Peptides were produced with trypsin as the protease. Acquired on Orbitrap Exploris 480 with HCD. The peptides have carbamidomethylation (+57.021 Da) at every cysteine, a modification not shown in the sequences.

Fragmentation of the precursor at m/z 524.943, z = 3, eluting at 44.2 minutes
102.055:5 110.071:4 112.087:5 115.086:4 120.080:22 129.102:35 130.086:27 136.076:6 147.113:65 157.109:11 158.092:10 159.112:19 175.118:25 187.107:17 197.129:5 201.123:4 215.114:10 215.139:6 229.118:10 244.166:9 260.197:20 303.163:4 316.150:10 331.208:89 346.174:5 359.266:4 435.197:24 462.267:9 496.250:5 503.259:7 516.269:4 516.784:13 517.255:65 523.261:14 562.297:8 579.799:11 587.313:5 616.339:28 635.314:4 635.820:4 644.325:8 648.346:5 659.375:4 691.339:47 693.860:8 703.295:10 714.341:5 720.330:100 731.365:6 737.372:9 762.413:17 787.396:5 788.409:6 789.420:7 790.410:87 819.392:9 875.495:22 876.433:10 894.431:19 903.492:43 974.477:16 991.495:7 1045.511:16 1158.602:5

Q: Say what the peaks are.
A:
102.055: imm. E
129.102: y1-H2O
130.086: y1-NH3
147.113: y1
159.112: a2
187.107: b2
229.118: y4-NH3^2
244.166: y2
316.150: internal SVE
523.261: y10^2
579.799: y11^2
635.314: y12-H2O^2
635.820: y12-NH3^2
644.325: y12^2
659.375: y6
693.860: y13^2
737.372: y14^2
788.409: y7
974.477: y9
1045.511: y10
1158.602: y11

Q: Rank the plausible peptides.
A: VSVEIAGEEGKETPK
Estimated confidence: very strong
Likely interfering peptide: RYDLGDVGR (2+), giving y1 175.118, y3 331.208, b3 435.197, y5 503.259, y6 616.339, b6 720.330, y7 731.365, y8 894.431